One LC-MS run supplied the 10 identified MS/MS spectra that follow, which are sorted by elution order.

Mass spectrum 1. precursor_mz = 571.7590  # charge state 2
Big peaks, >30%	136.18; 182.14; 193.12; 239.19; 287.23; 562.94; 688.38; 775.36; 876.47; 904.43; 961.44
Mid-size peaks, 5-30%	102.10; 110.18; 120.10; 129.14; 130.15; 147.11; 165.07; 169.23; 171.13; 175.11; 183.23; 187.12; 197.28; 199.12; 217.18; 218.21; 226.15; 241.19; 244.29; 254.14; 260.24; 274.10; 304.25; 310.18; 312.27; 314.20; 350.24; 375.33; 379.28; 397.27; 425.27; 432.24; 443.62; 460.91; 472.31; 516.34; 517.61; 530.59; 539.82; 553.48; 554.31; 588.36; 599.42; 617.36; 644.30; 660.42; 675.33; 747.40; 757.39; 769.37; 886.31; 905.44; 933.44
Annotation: y1+ +Y 182.14; y2+ +G 239.19; b2+ +FR 304.25; b4+ +PD 516.34; b5+ +T 617.36; b6+ +A 688.38; b7+ +S 775.36; b8+ +E 904.43; b9+ +G 961.44; b2-NH3+ 287.23; b5-H2O+ 599.42; b7-H2O+ 757.39; a6+ 660.42; a7+ 747.40; precursor-H2O++ 562.94; immonium Y 136.18; b8+ iso1 905.44
Putative peptide: FRPDTASEGY
Certainty: firm
Next best: none
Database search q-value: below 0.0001; Precursor neutral mass: 1141.503 Da

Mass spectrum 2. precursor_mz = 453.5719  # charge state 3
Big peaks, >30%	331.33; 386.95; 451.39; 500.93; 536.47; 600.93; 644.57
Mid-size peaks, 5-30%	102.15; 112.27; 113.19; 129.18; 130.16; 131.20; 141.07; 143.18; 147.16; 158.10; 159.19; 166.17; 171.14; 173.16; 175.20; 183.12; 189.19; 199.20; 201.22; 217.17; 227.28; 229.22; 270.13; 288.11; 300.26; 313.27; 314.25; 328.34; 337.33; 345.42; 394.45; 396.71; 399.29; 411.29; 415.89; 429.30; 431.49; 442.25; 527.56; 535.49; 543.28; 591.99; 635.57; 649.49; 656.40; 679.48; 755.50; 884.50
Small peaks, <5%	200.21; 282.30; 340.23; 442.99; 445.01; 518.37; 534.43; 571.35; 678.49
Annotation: y1+ +R 175.20; y2+ +R 331.33; y2++ 166.17; y5++ +IND 337.33; y6++ +V 386.95; y7++ +E 451.39; y8++ +V 500.93; y9++ +A 536.47; y10++ +E 600.93; y11++ +S 644.57; b2+ +AS 159.19; b3+ +E 288.11; y1-NH3+ 158.10; y2-H2O+ 313.27; y3-NH3+ 429.30; y4-NH3+ 543.28; y5-NH3+ 656.40; y6-NH3+ 755.50; y7-NH3+ 884.50; y10-H2O++ 591.99; y11-H2O++ 635.57; b2-H2O+ 141.07; b3-H2O+ 270.13; a2+ 131.20
Putative peptide: ASEAVEVINDRR
Certainty: firm
Next best: none
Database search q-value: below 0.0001; Source protein: Uncharacterized protein (SPN3US_0065, G5DEF8); Precursor neutral mass: 1357.694 Da

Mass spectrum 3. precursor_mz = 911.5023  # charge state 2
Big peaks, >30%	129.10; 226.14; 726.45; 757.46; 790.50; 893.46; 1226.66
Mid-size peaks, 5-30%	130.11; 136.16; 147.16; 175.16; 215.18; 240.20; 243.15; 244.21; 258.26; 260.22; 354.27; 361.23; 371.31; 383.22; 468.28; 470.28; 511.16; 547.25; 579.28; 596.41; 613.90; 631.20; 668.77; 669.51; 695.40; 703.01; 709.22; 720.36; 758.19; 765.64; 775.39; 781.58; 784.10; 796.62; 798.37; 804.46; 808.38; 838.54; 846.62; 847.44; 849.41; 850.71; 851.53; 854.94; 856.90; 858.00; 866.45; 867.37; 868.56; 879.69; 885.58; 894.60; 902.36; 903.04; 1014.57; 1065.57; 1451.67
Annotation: y1+ +K 147.16; y2+ +L 260.22; y3+ +T 361.23; y5+ +GE 547.25; y7+ +PL 757.46; y8+ +K 885.58; y9+ +E 1014.57; y11+ +PD 1226.66; y11++ 613.90; y13+ +PQ 1451.67; y13++ 726.45; y15++ +EK 854.94; b2+ +IE 243.15; b3+ +K 371.31; b4+ +P 468.28; b5+ +Q 596.41; b7+ +PD 808.38; b9+ +EK 1065.57; b15++ 838.54; y1-H2O+ 129.10; y14-H2O++ 781.58; b3-NH3+ 354.27; b5-NH3+ 579.28; a2+ 215.18; y14++ or b7-H2O+ 790.50; precursor-H2O++ 902.36
Putative peptide: IEKPQPDEKPLGETLK
Certainty: firm
Next best: none
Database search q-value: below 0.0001; Precursor neutral mass: 1820.990 Da

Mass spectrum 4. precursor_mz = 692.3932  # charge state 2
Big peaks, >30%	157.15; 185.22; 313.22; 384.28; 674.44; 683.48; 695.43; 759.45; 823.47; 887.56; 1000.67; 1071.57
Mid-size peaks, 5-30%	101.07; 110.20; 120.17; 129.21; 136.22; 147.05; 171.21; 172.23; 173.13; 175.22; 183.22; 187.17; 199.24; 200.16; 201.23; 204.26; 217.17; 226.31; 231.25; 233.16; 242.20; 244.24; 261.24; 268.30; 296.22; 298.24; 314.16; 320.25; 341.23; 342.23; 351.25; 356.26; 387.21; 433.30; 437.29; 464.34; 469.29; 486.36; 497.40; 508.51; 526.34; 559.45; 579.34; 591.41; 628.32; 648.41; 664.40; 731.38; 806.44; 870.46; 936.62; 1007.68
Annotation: y1+ +R 175.22; y3+ +IV 387.21; y6+ +PQM(+15.99) 759.45; y7+ +Q 887.56; y8+ +I 1000.67; y9+ +A 1071.57; b2+ +AI 185.22; b3+ +Q 313.22; b4+ +A 384.28; b5+ +I 497.40; b3-NH3+ 296.22; a4+ 356.26; a5+ 469.29; a2+ or y1-H2O+ 157.15; precursor-H2O++ 683.48
Putative peptide: AIQAIQPQM(+15.99)IVR
Certainty: firm
Next best: none
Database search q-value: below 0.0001; Precursor neutral mass: 1382.772 Da

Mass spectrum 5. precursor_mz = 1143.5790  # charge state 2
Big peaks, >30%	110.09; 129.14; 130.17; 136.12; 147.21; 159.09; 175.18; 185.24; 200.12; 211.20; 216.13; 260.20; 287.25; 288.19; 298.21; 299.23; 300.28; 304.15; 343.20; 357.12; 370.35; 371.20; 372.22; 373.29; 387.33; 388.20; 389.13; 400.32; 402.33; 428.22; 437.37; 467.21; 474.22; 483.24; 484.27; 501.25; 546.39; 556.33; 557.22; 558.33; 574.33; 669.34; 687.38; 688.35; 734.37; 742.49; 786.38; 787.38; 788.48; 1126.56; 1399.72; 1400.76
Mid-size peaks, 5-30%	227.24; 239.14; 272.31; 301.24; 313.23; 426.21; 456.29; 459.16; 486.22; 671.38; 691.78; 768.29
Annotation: y1+ +R 175.18; y2+ +E 304.15; y4+ +GL 474.22; y6+ +WQ 788.48; y12+ 1399.72; b5+ 574.33; b6+ +I 687.38; b7+ +V 786.38; y4-H2O+ 456.29; b4-NH3+ 486.22; b5-H2O+ 556.33; b6-H2O+ 669.34; a2+ 260.20; y12+ iso1 1400.76
Putative peptide: WTSQAIVTPAESVQWQGLER
Certainty: good
Next best: none
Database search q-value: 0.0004; Precursor neutral mass: 2285.143 Da

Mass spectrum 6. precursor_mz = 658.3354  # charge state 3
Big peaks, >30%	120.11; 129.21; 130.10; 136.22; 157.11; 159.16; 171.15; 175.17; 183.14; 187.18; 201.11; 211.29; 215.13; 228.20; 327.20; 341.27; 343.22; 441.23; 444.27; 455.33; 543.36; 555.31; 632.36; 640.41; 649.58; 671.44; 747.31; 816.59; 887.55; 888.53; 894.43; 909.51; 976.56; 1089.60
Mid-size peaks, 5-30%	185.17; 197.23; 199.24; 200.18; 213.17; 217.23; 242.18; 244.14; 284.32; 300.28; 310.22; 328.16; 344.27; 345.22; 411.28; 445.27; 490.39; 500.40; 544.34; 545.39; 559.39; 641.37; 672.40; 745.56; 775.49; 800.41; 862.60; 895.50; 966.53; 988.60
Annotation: y1+ +R 175.17; y3+ +PA 343.22; y4+ +T 444.27; y5+ +V 543.36; y6+ +Q 671.44; y7+ +E 800.41; y8+ +S 887.55; y1-H2O+ 157.11; y2-H2O+ 228.20; b5-H2O+ 555.31; a2+ 201.11; immonium W 159.16; y4+ iso1 445.27; y5+ iso1 544.34; y6+ iso1 672.40; y8+ iso1 888.53
Putative peptide: EVENTLWTLSEQVTPAR
Certainty: firm
Next best: none
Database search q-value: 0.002; Precursor neutral mass: 1971.984 Da

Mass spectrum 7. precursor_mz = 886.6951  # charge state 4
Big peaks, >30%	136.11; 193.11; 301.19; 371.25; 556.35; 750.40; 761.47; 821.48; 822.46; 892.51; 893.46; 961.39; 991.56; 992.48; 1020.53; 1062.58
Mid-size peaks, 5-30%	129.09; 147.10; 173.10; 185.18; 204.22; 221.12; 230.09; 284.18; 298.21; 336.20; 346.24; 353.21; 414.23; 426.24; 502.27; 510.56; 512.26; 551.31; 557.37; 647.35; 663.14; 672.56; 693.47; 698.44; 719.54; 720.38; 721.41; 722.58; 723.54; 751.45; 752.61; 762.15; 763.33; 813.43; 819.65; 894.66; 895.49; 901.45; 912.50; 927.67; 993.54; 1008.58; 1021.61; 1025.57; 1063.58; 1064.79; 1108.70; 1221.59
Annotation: y1+ +K 147.10; y3+ +AQ 346.24; y5+ +PL 556.35; y7+ +GH 750.40; y8+ +A 821.48; y9+ +A 892.51; y10+ +V 991.56; y11+ +A 1062.58; y31+++ 1108.70; b2+ +GY 221.12; b3+ +D 336.20; b5+ +NT 551.31; y1-H2O+ 129.09; b6-NH3+ 647.35; b18-H2O++ 1008.58; a2+ 193.11; y6+ or b12++ 693.47; y14++ or y21+++ 720.38; immonium Y 136.11; y5+ iso1 557.37; y11+ iso1 1063.58
Putative peptide: GYDNTLTVYTTRPDTFMGATYLAVAAGHPLAQK
Certainty: good
Next best: none
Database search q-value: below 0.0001; Precursor neutral mass: 3542.751 Da

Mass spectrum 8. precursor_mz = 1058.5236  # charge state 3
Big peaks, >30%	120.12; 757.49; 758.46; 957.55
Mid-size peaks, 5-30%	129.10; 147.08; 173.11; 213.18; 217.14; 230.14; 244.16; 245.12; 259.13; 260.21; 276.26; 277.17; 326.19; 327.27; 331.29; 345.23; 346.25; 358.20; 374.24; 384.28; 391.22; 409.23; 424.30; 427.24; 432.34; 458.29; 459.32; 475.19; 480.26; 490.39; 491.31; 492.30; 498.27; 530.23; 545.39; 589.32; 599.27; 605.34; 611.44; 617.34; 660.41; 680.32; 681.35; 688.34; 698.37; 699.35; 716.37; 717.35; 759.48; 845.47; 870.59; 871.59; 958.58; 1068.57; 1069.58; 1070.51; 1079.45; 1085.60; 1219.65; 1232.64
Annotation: y1+ +K 147.08; y2+ +L 260.21; y3+ +A 331.29; y4+ +T 432.34; y5+ +I 545.39; y6+ +D 660.41; y7+ +P 757.49; y8+ +L 870.59; y9+ +S 957.55; y10+ +Q 1085.60; y11+ +F 1232.64; b2+ +AT 173.11; b5+ +TQQ 530.23; b6+ +S 617.34; b7+ +V 716.37; b10+ +FDT 1079.45; y1-H2O+ 129.10; y10-NH3+ 1068.57; b4-H2O+ 384.28; b6-H2O+ 599.27; b7-H2O+ 698.37; b8-H2O+ 845.47; a4+ 374.24; a6+ 589.32; a7+ 688.34; immonium F 120.12; y7+ iso1 758.46; y8+ iso1 871.59; y9+ iso1 958.58; y10-NH3+ iso1 1069.58
Putative peptide: ATTQQSVFDTQITDEEFFQSLPDITALK
Certainty: firm
Next best: none
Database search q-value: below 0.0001; Source protein: Uncharacterized protein (SPN3US_0243, G5DEY6); Precursor neutral mass: 3172.549 Da

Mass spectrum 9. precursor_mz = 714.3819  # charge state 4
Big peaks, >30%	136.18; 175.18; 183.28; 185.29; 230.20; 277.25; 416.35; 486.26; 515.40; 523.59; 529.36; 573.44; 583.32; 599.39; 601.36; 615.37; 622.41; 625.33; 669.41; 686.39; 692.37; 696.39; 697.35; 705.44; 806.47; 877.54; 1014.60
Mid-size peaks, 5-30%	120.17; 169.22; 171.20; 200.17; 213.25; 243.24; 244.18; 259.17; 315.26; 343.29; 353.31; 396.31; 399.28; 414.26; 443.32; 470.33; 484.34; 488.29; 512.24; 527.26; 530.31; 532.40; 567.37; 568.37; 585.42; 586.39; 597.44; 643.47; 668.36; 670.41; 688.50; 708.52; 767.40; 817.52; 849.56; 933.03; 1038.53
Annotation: y1+ +R 175.18; y3+ +IQ 416.35; y4+ +I 529.36; y5+ +Y 692.37; y6+ +N 806.47; y7+ +A 877.54; b8+ 849.56; b18++ 933.03; y3-NH3+ 399.28; b15-H2O++ 767.40; immonium Y 136.18
Putative peptide: QSLHQLAAQSLDTSALEALANYIIQR
Certainty: good
Next best: none
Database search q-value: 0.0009; Precursor neutral mass: 2853.498 Da

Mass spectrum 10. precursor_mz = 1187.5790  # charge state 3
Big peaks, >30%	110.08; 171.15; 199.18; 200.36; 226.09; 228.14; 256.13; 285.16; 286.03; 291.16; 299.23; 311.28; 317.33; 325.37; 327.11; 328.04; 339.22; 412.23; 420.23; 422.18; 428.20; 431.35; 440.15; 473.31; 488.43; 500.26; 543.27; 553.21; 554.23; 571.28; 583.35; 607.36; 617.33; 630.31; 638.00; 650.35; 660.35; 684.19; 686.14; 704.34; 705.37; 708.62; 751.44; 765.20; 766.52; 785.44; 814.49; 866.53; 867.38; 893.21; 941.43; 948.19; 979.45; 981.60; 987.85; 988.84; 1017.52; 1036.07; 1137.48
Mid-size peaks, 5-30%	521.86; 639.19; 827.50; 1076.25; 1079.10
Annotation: y3+ +SGK 291.16; y4+ +E 420.23; y6+ +MV 650.35; y7+ +D 765.20; y9+ +LT 979.45; b2+ +TP 199.18; b3+ +G 256.13; b4+ +A 327.11; b5+ +I 440.15; b6+ +M 571.28; b13+ 1137.48; b14++ +H 638.00; a2+ 171.15; a3+ 228.14; a10+ 827.50; y30+++ or y19-NH3++ 1079.10; immonium H 110.08
Putative peptide: TPGAIMLGGGNPAHIPAMQDYFQTLLTDMVESGK
Certainty: good
Next best: none
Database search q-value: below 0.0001; Precursor neutral mass: 3559.715 Da

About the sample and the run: Derived from Salmonella phage SPN3US. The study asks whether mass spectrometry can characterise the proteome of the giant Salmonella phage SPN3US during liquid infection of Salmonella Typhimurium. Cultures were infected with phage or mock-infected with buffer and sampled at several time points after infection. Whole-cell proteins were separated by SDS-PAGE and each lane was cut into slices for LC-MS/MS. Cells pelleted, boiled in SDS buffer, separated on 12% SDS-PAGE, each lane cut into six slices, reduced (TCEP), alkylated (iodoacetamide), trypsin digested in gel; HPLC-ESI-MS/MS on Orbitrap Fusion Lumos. Sample conditions: material: cells; medium: M9CA medium with glucose. Proteins were subjected to digestion with trypsin. MS used: Orbitrap Fusion Lumos. Fragments were measured at unit resolution, so match them within 0.5 m/z.